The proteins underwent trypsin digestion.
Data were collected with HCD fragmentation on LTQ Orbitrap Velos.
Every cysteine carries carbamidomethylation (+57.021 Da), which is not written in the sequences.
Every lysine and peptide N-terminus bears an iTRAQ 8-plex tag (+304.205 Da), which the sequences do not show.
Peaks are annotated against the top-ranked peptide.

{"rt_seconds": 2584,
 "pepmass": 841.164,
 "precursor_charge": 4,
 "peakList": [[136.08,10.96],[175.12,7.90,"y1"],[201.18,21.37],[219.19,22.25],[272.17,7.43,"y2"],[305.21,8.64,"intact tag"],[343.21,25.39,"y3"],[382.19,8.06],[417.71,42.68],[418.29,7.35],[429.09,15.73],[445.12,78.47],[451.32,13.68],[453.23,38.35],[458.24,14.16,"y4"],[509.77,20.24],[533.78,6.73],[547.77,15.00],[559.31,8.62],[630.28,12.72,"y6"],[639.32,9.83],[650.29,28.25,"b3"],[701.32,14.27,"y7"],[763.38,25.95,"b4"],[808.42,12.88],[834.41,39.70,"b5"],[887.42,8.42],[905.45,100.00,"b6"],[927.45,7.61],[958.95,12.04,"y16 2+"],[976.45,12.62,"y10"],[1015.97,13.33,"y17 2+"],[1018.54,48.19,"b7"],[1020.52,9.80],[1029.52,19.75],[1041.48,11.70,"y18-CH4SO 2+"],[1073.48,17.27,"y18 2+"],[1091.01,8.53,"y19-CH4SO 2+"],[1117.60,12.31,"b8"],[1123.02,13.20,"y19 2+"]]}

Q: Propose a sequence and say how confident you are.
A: DDDIAALVVDNGSGM(ox)CKAGFAGDDAPR
ID confidence: 0.95
Competing matches: DDDIAALVVDNGSGM(ox)CKGAFAGDDAPR (0.05)

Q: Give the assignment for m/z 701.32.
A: At m/z 701.32: y7, corresponding to the last 7 residues (AGDDAPR), charge 1+.

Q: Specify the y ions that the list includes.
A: y1, y2, y3, y4, y6, y7, y10, y16, y17, y18 and y19.

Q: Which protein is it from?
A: Actin, cytoplasmic 1 (Actb, P60711, Rattus norvegicus), residues 2 to 28.